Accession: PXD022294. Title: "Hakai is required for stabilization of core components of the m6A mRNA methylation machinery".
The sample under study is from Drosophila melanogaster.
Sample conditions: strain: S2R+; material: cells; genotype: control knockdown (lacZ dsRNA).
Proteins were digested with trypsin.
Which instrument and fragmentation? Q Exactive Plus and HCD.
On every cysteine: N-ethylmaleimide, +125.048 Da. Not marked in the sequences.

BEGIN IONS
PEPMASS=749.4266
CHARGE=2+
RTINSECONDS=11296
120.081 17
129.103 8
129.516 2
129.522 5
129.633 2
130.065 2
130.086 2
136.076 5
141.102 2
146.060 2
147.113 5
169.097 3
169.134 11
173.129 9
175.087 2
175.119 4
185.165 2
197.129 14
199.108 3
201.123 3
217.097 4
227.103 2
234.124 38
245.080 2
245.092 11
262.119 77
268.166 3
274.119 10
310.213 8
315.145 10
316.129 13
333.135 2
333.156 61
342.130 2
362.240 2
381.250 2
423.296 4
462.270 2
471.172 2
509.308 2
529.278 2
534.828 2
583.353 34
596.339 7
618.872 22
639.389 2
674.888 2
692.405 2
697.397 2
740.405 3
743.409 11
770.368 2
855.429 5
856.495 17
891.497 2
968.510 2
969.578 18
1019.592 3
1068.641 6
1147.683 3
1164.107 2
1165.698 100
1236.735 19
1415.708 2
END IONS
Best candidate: NFAPVIIFSFSKK (prob. 0.99)
Chemical formula: C74H112N16O17 | Calculated monoisotopic mass: 1496.8391 Da | Cleavages seen: 11 of 12 | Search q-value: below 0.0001 | Source protein: RNA helicase (Mtr4, Q9Y134) | Species: Drosophila melanogaster | Observed mass: 1496.839 Da | Residues the ladder does not order: S11-K12
Interpreted peaks: {"y1": 147.113, "y3": 362.240, "y4": 509.308, "y5": 596.339, "y6": 743.409, "y7": 856.495, "y8": 969.578, "y9": 1068.641, "y9++": 534.828, "y10": 1165.698, "y10++": 583.353, "y11": 1236.735, "y11++": 618.872, "y12++": 692.405, "b2": 262.119, "b3": 333.156, "b5": 529.278, "y1-H2O": 129.103, "y1-NH3": 130.086, "y10-H2O": 1147.683, "b2-NH3": 245.092, "b3-H2O": 315.145, "b3-NH3": 316.129, "a2": 234.124, "internal AP-CO": 141.102, "internal AP": 169.097, "internal PV-CO": 169.134, "internal PV": 197.129, "internal APV": 268.166, "internal PVI": 310.213, "internal APVI": 381.250, "internal PVII": 423.296, "imm(F)": 120.081}